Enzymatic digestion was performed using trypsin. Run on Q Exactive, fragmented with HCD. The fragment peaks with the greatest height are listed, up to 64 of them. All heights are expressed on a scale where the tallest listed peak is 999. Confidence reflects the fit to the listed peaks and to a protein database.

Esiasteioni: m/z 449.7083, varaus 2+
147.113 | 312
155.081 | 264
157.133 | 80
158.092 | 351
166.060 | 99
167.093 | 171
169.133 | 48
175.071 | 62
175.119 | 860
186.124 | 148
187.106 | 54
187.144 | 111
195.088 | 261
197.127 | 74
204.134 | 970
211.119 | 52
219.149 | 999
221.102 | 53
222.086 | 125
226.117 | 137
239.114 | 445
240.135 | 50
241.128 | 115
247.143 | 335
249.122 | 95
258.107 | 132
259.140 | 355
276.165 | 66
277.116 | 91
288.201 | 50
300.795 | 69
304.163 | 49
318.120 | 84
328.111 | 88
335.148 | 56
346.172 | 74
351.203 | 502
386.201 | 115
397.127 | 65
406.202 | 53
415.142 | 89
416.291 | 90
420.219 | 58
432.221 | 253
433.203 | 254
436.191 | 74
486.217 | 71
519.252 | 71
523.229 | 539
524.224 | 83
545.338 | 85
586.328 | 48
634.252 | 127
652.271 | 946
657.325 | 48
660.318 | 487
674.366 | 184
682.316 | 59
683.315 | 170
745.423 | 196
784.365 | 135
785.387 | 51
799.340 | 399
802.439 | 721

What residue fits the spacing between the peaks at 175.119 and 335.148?
A difference of 160.029 is observed; it matches cysteine (C) with carbamidomethylation, residue mass 160.031.

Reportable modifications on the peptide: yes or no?
Yes, as follows: carbamidomethylation on C6.

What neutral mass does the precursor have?
897.402 Da, from (m/z − 1.00728) × 2.

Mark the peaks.
a2 at 219.149; y5 at 652.271; y1 at 175.119; y4 at 523.229; y6 at 799.340; y1-17 at 158.092; b2 at 247.143; y2-17 at 318.120; y2 at 335.148

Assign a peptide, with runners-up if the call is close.
VFESTC(cam)R - 99%